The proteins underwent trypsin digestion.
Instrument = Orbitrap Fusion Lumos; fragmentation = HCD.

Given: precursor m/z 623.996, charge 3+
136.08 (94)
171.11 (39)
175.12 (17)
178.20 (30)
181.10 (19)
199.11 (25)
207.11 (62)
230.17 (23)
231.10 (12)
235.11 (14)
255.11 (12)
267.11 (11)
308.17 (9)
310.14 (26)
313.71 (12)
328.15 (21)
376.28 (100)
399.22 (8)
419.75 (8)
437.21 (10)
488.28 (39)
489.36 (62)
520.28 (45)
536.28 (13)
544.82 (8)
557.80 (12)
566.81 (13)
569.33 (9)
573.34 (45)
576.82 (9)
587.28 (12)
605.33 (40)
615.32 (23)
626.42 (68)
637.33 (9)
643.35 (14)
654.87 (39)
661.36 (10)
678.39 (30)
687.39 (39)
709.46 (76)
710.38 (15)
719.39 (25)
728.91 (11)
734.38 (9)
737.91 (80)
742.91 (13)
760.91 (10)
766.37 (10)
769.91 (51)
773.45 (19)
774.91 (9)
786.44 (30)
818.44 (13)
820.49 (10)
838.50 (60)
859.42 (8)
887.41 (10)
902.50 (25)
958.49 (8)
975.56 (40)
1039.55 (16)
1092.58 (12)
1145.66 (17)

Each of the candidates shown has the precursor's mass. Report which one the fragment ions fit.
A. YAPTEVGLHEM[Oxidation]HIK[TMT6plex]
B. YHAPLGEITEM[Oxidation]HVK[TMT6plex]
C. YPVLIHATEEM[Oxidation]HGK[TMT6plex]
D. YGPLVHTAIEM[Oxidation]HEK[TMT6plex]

YAPTEVGLHEM[Oxidation]HIK[TMT6plex], labeled A.

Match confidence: 99%
Annotated peaks: 136.08 is Imm-Y | 171.11 is internal GL | 181.10 is internal PT-H2O | 199.11 is internal PT | 207.11 is a2 | 230.17 is whole tag | 231.10 is internal TE | 235.11 is b2 | 267.11 is internal HE | 308.17 is internal GLH | 310.14 is internal PTE-H2O | 313.71 is y3²⁺ | 328.15 is internal PTE | 376.28 is y1 | 399.22 is internal EVGL | 437.21 is internal GLHE | 488.28 is y6-CH4SO²⁺ | 489.36 is y2 | 520.28 is y6²⁺ | 544.82 is y7-CH4SO²⁺ | 573.34 is y8-CH4SO²⁺ | 576.82 is y7²⁺ | 605.33 is y8²⁺ | 626.42 is y3 | 654.87 is y9²⁺ | 687.39 is y10-CH4SO²⁺ | 709.46 is y4-CH4SO | 710.38 is y10-H2O²⁺ | 719.39 is y10²⁺ | 737.91 is y11-CH4SO²⁺ | 760.91 is y11-H2O²⁺ | 769.91 is y11²⁺ | 773.45 is y4 | 786.44 is y12-CH4SO²⁺ | 818.44 is y12²⁺ | 838.50 is y5-CH4SO | 902.50 is y5 | 975.56 is y6-CH4SO | 1039.55 is y6 | 1145.66 is y8-CH4SO